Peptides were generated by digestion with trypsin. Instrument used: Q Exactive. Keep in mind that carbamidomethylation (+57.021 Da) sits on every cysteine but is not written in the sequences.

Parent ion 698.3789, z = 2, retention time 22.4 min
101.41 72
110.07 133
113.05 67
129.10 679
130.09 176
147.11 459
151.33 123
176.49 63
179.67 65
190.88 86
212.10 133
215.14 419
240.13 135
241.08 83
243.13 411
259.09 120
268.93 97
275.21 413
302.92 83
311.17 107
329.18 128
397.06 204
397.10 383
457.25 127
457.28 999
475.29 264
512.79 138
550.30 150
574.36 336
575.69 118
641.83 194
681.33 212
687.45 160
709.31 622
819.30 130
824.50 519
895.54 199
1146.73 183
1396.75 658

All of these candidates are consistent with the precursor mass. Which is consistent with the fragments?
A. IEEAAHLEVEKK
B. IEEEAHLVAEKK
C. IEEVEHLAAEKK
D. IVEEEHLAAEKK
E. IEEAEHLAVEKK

Option B.

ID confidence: 99%
What each peak is:
* 110.07 = H immonium
* 129.10 = y1-H2O
* 130.09 = y1-NH3
* 147.11 = y1
* 215.14 = a2
* 241.08 = int EE-H2O
* 243.13 = b2
* 259.09 = int EE
* 275.21 = y2
* 311.17 = int AEK-H2O
* 329.18 = int AEK
* 457.28 = y4-H2O
* 475.29 = y4
* 512.79 = y9 2+
* 574.36 = y5
* 641.83 = y11 2+
* 681.33 = a6
* 687.45 = y6
* 709.31 = b6
* 824.50 = y7
* 895.54 = y8